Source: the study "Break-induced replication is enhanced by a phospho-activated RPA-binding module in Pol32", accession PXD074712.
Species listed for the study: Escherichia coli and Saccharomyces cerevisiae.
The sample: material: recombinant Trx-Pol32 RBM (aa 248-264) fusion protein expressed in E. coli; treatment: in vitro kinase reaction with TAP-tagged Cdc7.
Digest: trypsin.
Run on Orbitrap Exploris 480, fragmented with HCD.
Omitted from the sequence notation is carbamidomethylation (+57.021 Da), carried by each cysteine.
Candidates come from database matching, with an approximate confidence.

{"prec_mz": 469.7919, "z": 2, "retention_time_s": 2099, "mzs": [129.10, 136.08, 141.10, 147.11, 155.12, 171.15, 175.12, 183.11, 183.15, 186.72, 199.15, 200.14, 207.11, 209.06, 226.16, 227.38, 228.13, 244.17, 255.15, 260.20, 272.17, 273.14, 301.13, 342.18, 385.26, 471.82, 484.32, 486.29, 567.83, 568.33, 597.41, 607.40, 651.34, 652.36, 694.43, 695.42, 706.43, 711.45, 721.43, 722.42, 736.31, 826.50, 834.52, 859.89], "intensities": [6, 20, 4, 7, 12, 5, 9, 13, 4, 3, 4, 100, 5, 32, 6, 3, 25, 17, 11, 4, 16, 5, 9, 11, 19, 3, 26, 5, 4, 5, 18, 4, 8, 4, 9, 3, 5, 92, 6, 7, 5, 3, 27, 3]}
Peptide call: NINLVIPR (confidence 99%)
Modifications: none | Chemical formula: C42H75N13O11 | Precursor mass error: -1.8 ppm | Intensity explained: 57% | Measured neutral mass: 937.569 Da | Stretches of unproven order: N1-I2
Labelled peaks: 175.12 [y1] | 272.17 [y2] | 385.26 [y3] | 484.32 [y4] | 597.41 [y5] | 711.45 [y6] | 228.13 [b2] | 342.18 [b3] | 255.15 [y2-NH3] | 694.43 [y6-NH3] | 200.14 [a2]